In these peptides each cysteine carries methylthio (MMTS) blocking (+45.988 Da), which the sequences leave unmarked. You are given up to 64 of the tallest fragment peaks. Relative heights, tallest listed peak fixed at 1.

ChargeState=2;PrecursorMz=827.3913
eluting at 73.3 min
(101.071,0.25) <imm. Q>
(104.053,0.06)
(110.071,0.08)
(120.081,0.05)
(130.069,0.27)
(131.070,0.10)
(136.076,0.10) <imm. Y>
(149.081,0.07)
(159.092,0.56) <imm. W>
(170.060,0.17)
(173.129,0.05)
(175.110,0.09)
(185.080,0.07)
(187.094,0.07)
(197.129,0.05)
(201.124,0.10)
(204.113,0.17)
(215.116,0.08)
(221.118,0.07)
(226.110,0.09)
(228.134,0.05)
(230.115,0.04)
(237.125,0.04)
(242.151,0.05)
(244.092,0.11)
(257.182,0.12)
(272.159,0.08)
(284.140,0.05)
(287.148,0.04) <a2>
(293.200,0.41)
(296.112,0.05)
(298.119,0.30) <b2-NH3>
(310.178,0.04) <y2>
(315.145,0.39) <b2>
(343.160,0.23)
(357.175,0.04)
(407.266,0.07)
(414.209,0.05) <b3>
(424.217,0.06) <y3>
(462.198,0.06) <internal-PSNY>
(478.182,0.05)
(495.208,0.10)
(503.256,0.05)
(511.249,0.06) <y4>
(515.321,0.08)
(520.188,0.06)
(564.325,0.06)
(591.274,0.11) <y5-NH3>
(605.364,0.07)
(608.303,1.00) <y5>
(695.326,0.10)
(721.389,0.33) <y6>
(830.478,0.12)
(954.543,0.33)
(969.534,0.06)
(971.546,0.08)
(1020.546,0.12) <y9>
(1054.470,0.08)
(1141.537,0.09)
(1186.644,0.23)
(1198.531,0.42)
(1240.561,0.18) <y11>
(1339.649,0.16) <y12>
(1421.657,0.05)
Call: WQVCADAILPSNYK (99%)
Modifications: only the fixed ones | Molecular formula: C74H112N18O21S2 | Explained intensity: 43% | Cleavages seen: 8 of 13 | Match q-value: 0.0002 | Observed mass: 1652.768 Da

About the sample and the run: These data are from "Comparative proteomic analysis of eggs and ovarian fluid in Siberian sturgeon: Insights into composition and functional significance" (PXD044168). Taxon: Acipenser baerii. The protease used was trypsin. Analysis was carried out on Orbitrap Exploris 480.